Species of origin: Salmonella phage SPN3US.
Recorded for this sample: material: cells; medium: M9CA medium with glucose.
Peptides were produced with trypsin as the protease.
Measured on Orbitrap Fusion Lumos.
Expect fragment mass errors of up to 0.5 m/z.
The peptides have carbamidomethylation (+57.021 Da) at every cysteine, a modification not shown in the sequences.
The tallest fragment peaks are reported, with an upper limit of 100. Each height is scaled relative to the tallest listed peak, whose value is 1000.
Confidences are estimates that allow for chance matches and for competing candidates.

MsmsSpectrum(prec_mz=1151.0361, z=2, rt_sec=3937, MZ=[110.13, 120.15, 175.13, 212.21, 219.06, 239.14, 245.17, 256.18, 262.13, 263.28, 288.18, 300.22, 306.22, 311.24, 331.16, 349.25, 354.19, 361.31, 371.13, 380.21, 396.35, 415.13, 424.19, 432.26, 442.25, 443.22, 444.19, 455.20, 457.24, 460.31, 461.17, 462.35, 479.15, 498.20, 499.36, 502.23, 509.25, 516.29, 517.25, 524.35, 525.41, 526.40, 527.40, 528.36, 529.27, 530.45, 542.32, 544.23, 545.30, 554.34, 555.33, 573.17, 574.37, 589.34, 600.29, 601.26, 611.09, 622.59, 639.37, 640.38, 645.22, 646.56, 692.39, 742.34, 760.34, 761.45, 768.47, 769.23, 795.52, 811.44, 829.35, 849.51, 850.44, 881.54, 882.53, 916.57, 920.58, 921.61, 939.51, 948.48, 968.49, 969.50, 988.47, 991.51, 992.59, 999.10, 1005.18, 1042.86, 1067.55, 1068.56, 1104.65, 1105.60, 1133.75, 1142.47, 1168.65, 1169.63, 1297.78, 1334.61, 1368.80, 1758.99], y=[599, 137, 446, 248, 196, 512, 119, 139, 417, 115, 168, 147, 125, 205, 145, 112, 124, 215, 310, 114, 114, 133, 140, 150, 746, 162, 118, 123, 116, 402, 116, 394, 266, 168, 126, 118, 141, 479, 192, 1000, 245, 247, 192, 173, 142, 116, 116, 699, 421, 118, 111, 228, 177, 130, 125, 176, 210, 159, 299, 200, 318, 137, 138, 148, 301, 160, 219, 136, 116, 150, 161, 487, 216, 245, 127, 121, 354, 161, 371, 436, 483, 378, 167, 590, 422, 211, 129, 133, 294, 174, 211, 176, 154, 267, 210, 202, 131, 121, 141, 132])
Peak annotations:
y1 175.13
y2 262.13
y3 361.31
y4 524.35
y5 639.37
y6 768.47
y7 881.54
y8 968.49
y9 1067.55
y10 1168.65
b2 219.06
b3 306.22
b5 544.23
b6 645.22
b7 760.34
y2-NH3 245.17
b3-H2O 288.18
b7-H2O 742.34
b8-H2O 829.35
a5 516.29
immonium H 110.13
y4 isotope 525.41
b7 isotope 761.45
y7 isotope 882.53
y8 isotope 969.50
y9 isotope 1068.56
Assignment: FASTHTDSSAQTVSLEDYVSR
Confidence: 99%
Competing matches: n/a
Molecular formula: C97H149N27O38
Monoisotopic mass: 2300.0557 Da
Matched intensity: 35%
Cleavages seen: 15 of 20
Order not shown by the fragments: F1-A2, T4-H5, S8-Q11